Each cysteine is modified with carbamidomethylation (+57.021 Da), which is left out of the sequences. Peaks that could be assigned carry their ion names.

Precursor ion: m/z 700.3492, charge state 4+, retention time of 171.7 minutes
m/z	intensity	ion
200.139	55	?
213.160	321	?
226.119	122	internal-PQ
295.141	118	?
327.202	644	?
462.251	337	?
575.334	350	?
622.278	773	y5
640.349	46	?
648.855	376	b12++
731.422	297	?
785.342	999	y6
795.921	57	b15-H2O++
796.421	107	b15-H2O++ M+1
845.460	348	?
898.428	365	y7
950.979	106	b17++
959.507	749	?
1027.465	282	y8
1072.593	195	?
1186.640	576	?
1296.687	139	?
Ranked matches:
1. ARKPADWVITGTPQSYEIYGCMVR - 0.60
Neutral mass: 2797.368 Da
Apparently also in the isolation window: IVNLNNGVLGMVR, charge 2, m/z 699.90; its peaks: b2 213.160, b3 327.202, y4 462.251, y5 575.334, y7 731.422, y8 845.460, y9 959.507, y10 1072.593, y11 1186.640

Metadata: Sample organism: Pseudomonas putida KT2440. Sample conditions: strain: PaW85 (KT2440 isogenic); material: whole cells; genotype: wild type; medium: M9 glucose + casamino acids; time: mid-log phase. The peptides come from proteins digested with trypsin. Source instrument: LTQ Orbitrap XL.